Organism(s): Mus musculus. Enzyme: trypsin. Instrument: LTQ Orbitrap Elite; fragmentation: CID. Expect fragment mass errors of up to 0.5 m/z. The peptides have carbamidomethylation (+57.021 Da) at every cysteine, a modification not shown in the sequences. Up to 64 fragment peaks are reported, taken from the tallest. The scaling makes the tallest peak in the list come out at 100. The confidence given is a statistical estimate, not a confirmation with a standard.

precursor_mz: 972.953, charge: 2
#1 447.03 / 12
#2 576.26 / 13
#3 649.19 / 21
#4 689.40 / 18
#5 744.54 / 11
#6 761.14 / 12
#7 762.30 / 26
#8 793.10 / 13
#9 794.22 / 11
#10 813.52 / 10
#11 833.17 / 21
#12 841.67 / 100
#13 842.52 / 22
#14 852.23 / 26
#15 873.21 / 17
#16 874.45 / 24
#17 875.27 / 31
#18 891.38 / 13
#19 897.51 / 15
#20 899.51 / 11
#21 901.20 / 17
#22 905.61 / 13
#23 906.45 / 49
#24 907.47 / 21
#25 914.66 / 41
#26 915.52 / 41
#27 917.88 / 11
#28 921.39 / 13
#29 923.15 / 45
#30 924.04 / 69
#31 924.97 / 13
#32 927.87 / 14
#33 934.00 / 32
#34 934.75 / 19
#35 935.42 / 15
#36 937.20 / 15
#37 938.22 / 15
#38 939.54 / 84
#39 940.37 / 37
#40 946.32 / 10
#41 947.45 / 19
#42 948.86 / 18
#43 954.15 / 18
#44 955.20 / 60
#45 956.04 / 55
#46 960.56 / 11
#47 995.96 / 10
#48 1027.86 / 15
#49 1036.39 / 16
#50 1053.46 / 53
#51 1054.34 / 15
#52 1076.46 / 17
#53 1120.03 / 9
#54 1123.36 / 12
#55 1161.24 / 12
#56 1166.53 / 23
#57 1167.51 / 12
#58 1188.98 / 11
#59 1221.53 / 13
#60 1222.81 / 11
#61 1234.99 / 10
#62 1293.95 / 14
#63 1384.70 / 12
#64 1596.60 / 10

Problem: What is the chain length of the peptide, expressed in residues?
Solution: 16 residues long.

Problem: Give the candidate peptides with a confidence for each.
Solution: QLT(ph)QDLLNSYIENEGK
Confidence in the match: 99%

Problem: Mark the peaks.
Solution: 447.03 (y4), 576.26 (y5), 649.19 (b5-NH3), 689.40 (y6), 762.30 (b6-NH3), 852.23 (y7 or y14++), 874.45 (b7-H2O), 875.27 (b7-NH3), 921.39 (y8-H2O), 924.04 (parent-H3PO4++), 939.54 (y8), 940.37 (y8 isotope), 1036.39 (y9-NH3), 1053.46 (y9), 1054.34 (y9 isotope), 1076.46 (b9-NH3), 1166.53 (y10), 1167.51 (y10 isotope)